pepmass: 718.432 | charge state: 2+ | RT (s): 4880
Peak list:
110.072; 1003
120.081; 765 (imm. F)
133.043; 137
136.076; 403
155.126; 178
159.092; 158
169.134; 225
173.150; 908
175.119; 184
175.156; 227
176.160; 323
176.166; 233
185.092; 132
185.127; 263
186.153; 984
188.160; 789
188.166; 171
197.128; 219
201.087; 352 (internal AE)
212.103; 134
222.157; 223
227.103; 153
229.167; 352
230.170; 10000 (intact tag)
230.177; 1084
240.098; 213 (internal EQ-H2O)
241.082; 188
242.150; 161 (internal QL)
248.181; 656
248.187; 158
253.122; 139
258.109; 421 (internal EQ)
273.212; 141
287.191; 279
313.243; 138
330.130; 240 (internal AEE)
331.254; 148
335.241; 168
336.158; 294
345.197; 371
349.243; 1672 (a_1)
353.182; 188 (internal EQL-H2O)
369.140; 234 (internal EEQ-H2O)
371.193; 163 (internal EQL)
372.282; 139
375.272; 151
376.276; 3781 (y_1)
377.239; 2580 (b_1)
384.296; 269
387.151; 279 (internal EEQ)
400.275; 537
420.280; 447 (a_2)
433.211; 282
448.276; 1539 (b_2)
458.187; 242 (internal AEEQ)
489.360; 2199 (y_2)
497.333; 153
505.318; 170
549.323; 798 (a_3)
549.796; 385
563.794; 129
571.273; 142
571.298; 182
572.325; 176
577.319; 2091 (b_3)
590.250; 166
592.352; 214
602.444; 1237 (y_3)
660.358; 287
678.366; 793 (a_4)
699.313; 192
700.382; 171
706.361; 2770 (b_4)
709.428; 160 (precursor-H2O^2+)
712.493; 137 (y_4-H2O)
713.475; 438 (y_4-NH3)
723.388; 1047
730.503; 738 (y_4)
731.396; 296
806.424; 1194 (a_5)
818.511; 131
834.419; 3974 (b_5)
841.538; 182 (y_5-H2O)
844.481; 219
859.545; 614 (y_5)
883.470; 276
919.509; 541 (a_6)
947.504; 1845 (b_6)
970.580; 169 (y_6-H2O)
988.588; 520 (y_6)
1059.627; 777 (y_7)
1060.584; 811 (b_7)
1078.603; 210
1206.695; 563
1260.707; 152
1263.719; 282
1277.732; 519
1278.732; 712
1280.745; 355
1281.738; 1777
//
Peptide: (+229.16)-FAEEQLLK(+229.16) (almost certain, 99%)
Modifications: a TMT 6/10/11-plex tag on the N-terminus and a TMT 6/10/11-plex tag on K8; Explained intensity: 68%; Cleavages seen: 7 of 7; Protein: G patch domain-containing protein 4 (GPATCH4, Q5T3I0); Protein positions: 14-21; Organism: Homo sapiens; Neutral mass: 1434.849 Da; Stretches of unproven order: none

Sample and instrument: Biological source: Homo sapiens. Experimental condition: run type: fraction series; material: cells; fraction: 4. The proteins had been digested by trypsin. Instrument used: Q Exactive HF. Fragmentation used: HCD.